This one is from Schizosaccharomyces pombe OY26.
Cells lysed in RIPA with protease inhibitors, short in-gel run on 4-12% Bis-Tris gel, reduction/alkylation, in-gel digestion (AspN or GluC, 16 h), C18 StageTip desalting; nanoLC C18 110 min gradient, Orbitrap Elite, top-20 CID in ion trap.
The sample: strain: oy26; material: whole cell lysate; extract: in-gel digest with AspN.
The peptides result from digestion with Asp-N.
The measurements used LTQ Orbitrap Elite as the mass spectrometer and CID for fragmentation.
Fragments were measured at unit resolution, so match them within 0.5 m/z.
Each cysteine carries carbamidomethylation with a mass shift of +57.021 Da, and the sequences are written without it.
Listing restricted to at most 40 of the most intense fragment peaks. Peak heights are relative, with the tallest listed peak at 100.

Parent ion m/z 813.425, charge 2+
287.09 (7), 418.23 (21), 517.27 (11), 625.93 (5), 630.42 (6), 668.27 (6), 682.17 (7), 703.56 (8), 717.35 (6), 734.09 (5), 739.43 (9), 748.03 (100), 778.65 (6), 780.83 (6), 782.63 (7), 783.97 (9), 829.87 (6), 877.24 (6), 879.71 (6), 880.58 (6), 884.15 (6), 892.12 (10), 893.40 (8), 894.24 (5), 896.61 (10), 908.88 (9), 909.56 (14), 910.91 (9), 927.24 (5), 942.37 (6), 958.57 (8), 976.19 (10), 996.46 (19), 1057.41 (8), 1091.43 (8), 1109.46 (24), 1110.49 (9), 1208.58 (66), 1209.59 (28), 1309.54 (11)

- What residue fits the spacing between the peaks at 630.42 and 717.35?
  The gap is 86.93, which matches serine (S), residue mass 87.03.

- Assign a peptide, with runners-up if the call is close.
  DEFFEKLSLVTNAL, probability 99%

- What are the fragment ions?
  418.23,y4
517.27,y5
630.42,y6
717.35,y7
958.57,y9
668.27,b5
909.56,b7
996.46,b8
1109.46,b9
1208.58,b10
1309.54,b11
748.03,b13^2+
1091.43,b9-H2O
1110.49,b9 iso1
1209.59,b10 iso1

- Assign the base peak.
  The annotation at m/z 748.03 is b13^2+, which stands for the first 13 residues (DEFFEKLSLVTNA), charge 2+.